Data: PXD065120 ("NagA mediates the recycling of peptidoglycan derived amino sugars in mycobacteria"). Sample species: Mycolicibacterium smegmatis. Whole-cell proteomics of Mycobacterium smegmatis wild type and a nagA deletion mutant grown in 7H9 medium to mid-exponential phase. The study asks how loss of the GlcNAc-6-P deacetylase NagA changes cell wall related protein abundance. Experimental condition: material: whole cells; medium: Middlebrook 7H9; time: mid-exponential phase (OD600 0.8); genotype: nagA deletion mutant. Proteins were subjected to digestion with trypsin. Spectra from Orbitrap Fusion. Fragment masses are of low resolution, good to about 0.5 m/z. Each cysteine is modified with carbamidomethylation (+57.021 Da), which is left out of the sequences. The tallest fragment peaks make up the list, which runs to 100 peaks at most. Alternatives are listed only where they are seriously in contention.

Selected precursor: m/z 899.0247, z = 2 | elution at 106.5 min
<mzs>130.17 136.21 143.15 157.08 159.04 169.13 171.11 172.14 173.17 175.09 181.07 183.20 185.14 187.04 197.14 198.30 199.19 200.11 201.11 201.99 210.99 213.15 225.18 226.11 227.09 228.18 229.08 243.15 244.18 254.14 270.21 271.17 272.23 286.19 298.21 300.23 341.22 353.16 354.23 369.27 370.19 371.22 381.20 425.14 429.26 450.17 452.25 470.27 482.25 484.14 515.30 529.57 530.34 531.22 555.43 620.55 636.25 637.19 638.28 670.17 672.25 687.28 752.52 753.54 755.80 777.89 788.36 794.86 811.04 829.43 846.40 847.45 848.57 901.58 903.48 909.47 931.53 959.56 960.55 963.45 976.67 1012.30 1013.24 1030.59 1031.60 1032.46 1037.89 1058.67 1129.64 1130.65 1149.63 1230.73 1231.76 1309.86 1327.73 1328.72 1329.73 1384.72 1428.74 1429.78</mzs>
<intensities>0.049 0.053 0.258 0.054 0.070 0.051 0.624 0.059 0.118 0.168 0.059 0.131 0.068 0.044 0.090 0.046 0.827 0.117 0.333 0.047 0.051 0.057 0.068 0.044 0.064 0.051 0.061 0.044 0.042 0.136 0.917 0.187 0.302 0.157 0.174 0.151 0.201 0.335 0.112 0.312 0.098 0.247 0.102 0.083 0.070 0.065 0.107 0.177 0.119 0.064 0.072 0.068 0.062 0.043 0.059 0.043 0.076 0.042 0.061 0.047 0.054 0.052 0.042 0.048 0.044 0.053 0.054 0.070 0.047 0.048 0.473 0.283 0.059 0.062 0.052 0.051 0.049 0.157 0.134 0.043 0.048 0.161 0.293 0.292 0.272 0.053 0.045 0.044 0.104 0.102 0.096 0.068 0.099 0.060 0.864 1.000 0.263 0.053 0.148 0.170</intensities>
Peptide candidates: {"VVAVTPTVALPLFAGWR": "very strong, 99%"}
Formula: C87H137N21O20; Monoisotopic mass: 1796.0349 Da; Matched intensity: 42%; Cleavages seen: 11 of 16; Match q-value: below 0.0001; Observed mass: 1796.035 Da; Stretches of unproven order: P11-L12, F13-W16
Matched peaks: 157.08 [y1-H2O], 159.04 [immonium W], 171.11 [a2], 175.09 [y1], 181.07 [b2-H2O], 199.19 [b2], 270.21 [b3], 341.22 [a4], 369.27 [b4], 370.19 [b4 iso1], 452.25 [b5-H2O], 470.27 [b5], 636.25 [y5], 829.43 [y7-NH3], 846.40 [y7], 847.45 [y7 iso1], 959.56 [y8], 1030.59 [y9], 1129.64 [y10], 1230.73 [y11], 1327.73 [y12], 1428.74 [y13]